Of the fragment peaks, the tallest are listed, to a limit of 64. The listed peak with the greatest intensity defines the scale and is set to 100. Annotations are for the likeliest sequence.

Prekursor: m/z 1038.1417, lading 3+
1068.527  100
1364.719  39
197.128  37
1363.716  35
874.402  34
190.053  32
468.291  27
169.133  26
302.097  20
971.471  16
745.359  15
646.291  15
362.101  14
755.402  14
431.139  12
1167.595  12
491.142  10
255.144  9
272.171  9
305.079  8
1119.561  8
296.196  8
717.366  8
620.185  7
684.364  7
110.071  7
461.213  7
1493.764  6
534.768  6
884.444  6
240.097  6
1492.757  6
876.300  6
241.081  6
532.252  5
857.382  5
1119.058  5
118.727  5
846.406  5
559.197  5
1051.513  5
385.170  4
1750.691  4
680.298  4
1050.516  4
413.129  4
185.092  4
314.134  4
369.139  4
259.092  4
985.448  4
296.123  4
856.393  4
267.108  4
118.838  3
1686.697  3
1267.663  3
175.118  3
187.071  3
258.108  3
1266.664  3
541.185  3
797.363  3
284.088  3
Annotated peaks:
  175.12 y1
  272.17 y2
  468.29 y4
  684.36 y6
  755.40 y7
  884.44 y8
  971.47 y9
  1068.53 y10
  534.77 y10(2+)
  1167.60 y11
  1266.66 y12
  1363.72 y13
  1492.76 y14
  1119.06 y21(2+)
  190.05 b1
  305.08 b2
  362.10 b3
  491.14 b4
  620.19 b5
  876.30 b7
  255.14 y2-NH3
  1050.52 y10-H2O
  241.08 b2-CH4SO
  169.13 int. PV-CO
  185.09 int. PS
  187.07 int. GE
  197.13 int. PV
  240.10 int. EQ-H2O
  258.11 int. EQ
  259.09 int. EE
  267.11 int. HE
  284.09 int. DGE-H2O
  296.12 int. PSE-H2O
  296.20 int. PVV
  302.10 int. DGE
  314.13 int. PSE
  385.17 int. PSEA
  431.14 int. DGEE
  461.21 int. PPHE
  532.25 int. PPHEA
  646.29 int. PPHEAN
  110.07 immonium H
  1051.51 y10-H2O M+1
  1119.56 y21(2+) M+1
  1267.66 y12 M+1
  1364.72 y13 M+1
  1493.76 y14 M+1
What it could be: {"(+42.01)-M(+15.99)DGEEQQPPHEANVEPVVPSEASEPVPR": "very high"}
Chemical formula: C131H202N36O50S | Calculated mass: 3111.4091 Da | Precursor mass error: -1.9 ppm | Intensity explained: 84% | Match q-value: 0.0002 | Stretches of unproven order: P8-V14, S23-E24, P25-V26

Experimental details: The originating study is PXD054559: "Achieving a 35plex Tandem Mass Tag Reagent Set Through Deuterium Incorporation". The analysed material came from Homo sapiens. Experimental condition: material: cells. Proteolysis: trypsin. MS2 fragmentation method: HCD.